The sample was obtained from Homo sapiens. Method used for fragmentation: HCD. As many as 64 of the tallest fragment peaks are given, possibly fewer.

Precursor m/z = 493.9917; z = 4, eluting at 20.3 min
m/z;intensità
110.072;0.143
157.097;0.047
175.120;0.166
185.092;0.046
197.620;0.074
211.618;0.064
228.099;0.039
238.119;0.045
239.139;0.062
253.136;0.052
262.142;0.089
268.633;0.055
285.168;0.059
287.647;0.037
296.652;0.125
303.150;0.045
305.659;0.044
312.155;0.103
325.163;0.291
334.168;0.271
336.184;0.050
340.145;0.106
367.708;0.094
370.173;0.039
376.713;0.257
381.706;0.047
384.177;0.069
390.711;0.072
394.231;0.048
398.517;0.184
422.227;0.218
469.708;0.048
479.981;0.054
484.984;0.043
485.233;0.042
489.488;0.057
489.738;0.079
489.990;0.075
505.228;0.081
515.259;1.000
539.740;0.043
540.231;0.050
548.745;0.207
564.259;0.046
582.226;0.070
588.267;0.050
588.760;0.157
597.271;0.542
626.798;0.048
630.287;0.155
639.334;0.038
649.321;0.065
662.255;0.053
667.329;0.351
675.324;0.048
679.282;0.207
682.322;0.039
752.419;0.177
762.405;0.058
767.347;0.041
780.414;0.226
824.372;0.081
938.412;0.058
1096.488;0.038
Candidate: RQHTSGLPSANGHDPQDR
Match probability: 0.99
Close rivals: none
Modifications: none
Formula: C79H125N31O29
Calculated mass: 1971.9259 Da
Explained intensity: 79%
Protein: Voltage-dependent L-type calcium channel subunit beta-3 (CACNB3, P54284)
Location: 441-458
Species: Homo sapiens
Ion assignments: 515.259 [y4], 597.271 [y11^2], 667.329 [b6], 325.163 [b6-18^2], 334.168 [b6^2], 780.414 [b7], 422.227 [b3], 548.745 [y10^2], 398.517 [y11^3], 752.419 [a7], 175.120 [y1], 588.760 [y11-17^2], 630.287 [y5], 110.072 [imm(H)], 296.652 [b5-18^2], 262.142 [b4^2], 505.228 [y9^2], 824.372 [y7], 489.738 [precursor-17^4], 489.990 [precursor-17^4 iso1], 390.711 [b7^2], 384.177 [y6^2], 649.321 [b6-18], 211.618 [b3^2], 285.168 [b2], 938.412 [y8], 762.405 [b7-18], 489.488 [precursor-18^4], 253.136 [b4-18^2], 540.231 [y10-17^2], 588.267 [y11-18^2], 394.231 [a3], 469.708 [y8^2], 381.706 [b7-18^2], 157.097 [int(PS-28)], 185.092 [int(PS)], 564.259 [int(PSANGH)], 305.659 [b5^2], 539.740 [y10-18^2], 767.347 [y6], 682.322 [y13^2], 370.173 [int(PSAN)], 639.334 [a6], 1096.488 [y10]